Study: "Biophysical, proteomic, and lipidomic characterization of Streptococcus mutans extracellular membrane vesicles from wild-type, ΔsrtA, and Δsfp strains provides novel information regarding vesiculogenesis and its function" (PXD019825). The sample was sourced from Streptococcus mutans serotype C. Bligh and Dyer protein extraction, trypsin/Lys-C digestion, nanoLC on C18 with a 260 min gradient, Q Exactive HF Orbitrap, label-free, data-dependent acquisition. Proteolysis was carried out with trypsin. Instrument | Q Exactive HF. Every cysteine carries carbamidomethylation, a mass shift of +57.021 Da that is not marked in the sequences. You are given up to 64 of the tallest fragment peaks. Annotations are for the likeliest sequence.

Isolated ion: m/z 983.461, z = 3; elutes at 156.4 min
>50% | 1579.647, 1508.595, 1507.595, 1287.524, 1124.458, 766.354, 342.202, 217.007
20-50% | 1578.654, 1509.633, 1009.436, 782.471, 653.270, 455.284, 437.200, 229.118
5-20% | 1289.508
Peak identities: 229.118 [b(2)], 342.202 [b(3)], 437.200 [y(3)], 455.284 [b(4)], 653.270 [y(5)], 766.354 [y(6)], 782.471 [b(7)], 1009.436 [y(8)], 1124.458 [y(9)], 1287.524 [y(10)], 1507.595 [y(12)], 1508.595 [y(12) 13C], 1578.654 [y(13)], 1579.647 [y(13) 13C]
Best candidate: EVILIDVVDTCLAGYYDQDLSEMMR
Estimated confidence: 0.99
Lower-ranked matches: none close
Modified residues: only the fixed ones; Elemental formula: C127H202N30O44S3